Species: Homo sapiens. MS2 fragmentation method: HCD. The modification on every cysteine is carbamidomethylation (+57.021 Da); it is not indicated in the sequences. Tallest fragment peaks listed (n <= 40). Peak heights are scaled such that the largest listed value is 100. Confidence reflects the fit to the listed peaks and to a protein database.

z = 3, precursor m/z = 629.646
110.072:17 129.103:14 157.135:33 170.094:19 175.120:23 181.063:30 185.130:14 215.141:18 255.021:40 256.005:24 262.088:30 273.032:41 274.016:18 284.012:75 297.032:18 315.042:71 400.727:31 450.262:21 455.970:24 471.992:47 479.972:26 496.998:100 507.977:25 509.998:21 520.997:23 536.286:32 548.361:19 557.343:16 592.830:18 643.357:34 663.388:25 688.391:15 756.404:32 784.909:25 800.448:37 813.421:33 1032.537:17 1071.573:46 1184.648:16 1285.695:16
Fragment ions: 175.120 y1 +R, 548.361 y4 +FLL, 663.388 y5 +D, 800.448 y6 +H, 400.727 y6 2+, 450.262 y7 2+ +V, 1071.573 y9 +GD, 536.286 y9 2+, 1184.648 y10 +L, 592.830 y10 2+, 1285.695 y11 +T, 643.357 y11 2+, 756.404 y13 2+ +PE, 784.909 y14 2+ +G, 813.421 y15 2+ +G, 262.088 b2 +NM[+15.9949], 110.072 imm(H)
Proposed peptide: NM[+15.9949]GGPETLGDVHDFLLR
Confidence in the match: almost certain, 99%
Elemental formula: C81H127N23O27S | Monoisotopic mass: 1885.8992 Da | Explained intensity: 39% | Protein match: Ferrochelatase, mitochondrial (FECH, P22830) | Residues: 75-91 | Taxon: Homo sapiens | Neutral mass: 1885.916 Da | Residues the ladder does not order: N1-M2, P5-E6, G9-D10, F14-L16